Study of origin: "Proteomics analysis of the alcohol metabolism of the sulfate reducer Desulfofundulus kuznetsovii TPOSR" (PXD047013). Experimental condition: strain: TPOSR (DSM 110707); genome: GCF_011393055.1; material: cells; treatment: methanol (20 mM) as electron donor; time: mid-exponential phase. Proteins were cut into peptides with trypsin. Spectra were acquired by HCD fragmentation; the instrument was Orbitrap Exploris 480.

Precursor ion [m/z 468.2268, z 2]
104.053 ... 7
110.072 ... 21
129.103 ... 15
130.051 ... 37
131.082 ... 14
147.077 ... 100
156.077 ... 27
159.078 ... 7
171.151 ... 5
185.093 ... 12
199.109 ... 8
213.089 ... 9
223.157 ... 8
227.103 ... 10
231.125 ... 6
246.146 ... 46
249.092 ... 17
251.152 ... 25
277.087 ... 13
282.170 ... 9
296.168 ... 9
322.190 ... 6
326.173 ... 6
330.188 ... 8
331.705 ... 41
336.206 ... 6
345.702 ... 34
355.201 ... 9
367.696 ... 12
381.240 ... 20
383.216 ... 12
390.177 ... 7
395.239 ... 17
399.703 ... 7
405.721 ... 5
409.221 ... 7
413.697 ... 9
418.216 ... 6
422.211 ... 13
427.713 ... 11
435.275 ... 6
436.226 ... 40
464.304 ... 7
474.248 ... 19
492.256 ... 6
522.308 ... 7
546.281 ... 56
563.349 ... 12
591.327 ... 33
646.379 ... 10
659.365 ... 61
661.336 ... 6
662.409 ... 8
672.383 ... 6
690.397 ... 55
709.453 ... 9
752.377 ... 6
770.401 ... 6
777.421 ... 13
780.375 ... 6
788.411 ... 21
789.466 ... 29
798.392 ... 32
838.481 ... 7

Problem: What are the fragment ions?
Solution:
104.053: imm. M
110.072: imm. H
156.077: y1
213.089: b2-CH4SO
249.092: a2
277.087: b2
326.173: b3-CH4SO
330.188: y5²⁺
383.216: y3
436.226: p-CH4SO²⁺
546.281: y4
659.365: y5
752.377: a6
770.401: y6-H2O
780.375: b6
788.411: y6

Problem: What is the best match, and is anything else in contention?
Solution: M[+15.9949]ELYRAH (very high)

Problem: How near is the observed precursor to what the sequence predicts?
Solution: The mass error is +6.4 ppm, as the calculated m/z is 468.2238.

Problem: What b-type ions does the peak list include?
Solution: b2 and b6.

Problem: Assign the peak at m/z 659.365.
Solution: mz=659.365; ion=y5; description=the last 5 residues (LYRAH), charge 1+

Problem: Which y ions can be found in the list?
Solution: y1, y3, y4, y5 and y6.